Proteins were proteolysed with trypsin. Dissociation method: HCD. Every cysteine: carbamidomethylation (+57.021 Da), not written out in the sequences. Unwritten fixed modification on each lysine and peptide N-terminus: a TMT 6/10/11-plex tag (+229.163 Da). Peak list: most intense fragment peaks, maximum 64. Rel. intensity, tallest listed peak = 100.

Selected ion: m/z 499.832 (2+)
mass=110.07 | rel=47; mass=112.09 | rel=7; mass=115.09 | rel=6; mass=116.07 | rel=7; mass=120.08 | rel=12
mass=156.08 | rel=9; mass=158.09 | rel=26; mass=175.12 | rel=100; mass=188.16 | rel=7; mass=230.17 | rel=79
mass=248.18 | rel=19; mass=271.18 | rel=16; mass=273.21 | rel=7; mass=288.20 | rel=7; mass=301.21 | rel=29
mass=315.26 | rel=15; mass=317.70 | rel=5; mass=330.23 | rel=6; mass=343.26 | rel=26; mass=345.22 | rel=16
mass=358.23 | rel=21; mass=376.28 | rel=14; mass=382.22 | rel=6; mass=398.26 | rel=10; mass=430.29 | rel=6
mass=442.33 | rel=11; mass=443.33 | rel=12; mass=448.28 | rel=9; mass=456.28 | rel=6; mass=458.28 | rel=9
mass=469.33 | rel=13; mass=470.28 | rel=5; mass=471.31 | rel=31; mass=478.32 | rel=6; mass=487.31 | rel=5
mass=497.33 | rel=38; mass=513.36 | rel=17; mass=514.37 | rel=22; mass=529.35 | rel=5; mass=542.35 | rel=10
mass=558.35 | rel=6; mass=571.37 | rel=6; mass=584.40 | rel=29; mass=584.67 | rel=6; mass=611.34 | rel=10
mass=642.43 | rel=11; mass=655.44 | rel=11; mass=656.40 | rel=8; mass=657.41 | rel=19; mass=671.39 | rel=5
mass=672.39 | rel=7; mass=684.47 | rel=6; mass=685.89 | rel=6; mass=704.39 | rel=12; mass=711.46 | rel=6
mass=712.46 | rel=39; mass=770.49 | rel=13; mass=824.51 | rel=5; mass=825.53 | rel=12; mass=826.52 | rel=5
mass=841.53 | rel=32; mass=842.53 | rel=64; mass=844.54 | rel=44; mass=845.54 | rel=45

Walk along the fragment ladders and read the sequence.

Precursor at m/z 499.832 and 2+, hence neutral mass 997.649 Da.

Take water plus a proton (19.018) as the start and read the y series from the C-terminus:
y1 175.12: +156.10 = R
y2 288.20: +113.08 = L/I
y ion 656.40: +368.20 = a gap that this step does not resolve
Remaining mass between the last y ion and MH+: 342.26 = L/I with the terminal +229.16

b series read N-terminus first; origin at a proton (1.007):
b1 343.26: +342.25 = L/I with the terminal +229.16
b2 442.33: +99.07 = V
b3 513.36: +71.03 = A
b5 711.46: +198.10 = a gap that may be P + T (this step gives no order)
Delta (MH+ - H2O - last b): 269.19 = a gap that may be L/I + R (this step gives no order)

Reading, N- to C-terminus: LVA<gap 198.10>LR (unresolved stretches are given as masses). Any L could be I.

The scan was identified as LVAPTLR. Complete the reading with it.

198.10: PT, 198.100 by calculation
Its calculated mass is 997.649 Da, and the precursor gives 997.649.

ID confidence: 90%
Annotated peaks: y1 (175.12) | y2 (288.20) | y6 (656.40) | b1 (343.26) | b2 (442.33) | b3 (513.36) | b5 (711.46) | y1-17 (158.09) | y2-17 (271.18) | a1 (315.26) | R-17 immonium (112.09) | tag ion (230.17)